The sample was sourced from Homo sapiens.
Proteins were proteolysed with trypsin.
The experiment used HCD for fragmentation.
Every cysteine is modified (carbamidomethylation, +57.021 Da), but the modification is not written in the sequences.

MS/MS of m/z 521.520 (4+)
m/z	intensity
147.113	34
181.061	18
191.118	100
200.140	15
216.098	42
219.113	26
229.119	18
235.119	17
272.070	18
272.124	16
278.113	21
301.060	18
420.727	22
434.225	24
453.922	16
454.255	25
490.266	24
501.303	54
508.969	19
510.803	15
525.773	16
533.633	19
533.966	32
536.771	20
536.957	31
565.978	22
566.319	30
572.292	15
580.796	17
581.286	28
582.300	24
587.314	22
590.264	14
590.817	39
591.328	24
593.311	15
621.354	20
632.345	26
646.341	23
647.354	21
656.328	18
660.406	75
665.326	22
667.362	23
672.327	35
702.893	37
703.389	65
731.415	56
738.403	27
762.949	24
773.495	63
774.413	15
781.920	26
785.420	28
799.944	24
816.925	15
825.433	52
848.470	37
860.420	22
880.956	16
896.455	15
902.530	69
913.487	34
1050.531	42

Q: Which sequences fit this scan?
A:
- AFSQSSALIQHQITHTGEK, 99%

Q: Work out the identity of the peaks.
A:
m/z 147.113: y1
m/z 191.118: a2
m/z 219.113: b2
m/z 434.225: y4
m/z 525.773: y9(2+)
m/z 580.796: y10-18(2+)
m/z 581.286: y10-17(2+)
m/z 590.264: b6-18
m/z 593.311: y16(3+)
m/z 646.341: y11(2+)
m/z 672.327: y6
m/z 702.893: y12(2+)
m/z 738.403: y13(2+)
m/z 781.920: y14(2+)
m/z 785.420: y7
m/z 816.925: b15-17(2+)
m/z 825.433: b15(2+)
m/z 880.956: y16-17(2+)
m/z 896.455: y8-17
m/z 913.487: y8
m/z 1050.531: y9

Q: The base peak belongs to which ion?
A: For m/z 191.118, the assignment is a2: the first 2 residues (AF), charge 1+, minus CO.

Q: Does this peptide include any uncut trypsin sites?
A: It has none.

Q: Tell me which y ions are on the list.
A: y1, y4, y6, y7, y8, y9, y11, y12, y13, y14 and y16.